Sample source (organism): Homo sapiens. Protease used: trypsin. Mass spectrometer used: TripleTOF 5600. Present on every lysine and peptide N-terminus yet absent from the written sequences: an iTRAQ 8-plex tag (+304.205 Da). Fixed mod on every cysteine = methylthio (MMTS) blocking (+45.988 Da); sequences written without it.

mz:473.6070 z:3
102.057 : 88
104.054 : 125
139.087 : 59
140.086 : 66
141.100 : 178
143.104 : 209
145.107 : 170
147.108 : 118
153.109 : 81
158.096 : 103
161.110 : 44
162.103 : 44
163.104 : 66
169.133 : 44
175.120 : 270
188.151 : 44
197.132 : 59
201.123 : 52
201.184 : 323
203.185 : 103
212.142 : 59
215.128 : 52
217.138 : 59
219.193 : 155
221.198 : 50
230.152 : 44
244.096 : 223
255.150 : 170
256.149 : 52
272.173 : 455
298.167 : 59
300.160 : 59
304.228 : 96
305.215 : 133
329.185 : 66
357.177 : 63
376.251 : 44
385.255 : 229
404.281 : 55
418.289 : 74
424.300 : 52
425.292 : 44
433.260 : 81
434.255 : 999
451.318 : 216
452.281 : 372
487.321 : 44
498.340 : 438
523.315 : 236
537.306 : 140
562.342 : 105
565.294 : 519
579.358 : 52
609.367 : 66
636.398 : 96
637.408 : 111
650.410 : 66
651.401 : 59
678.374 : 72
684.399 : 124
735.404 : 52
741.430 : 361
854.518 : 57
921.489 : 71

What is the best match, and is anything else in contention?
#1 EMLGGEIIPR (probable)

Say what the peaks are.
104.054 -> imm. M, 158.096 -> y1-NH3, 175.120 -> y1, 255.150 -> y2-NH3, 272.173 -> y2, 305.215 -> whole tag, 357.177 -> LGGE internal, 385.255 -> y3, 434.255 -> b1, 498.340 -> y4, 537.306 -> a2, 565.294 -> b2, 609.367 -> y5-H2O, 678.374 -> b3, 684.399 -> y6, 735.404 -> b4, 741.430 -> y7, 854.518 -> y8

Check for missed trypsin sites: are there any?
No missed sites.

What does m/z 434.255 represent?
Assignment for m/z 434.255: b1, i.e. the first residue (E), charge 1+.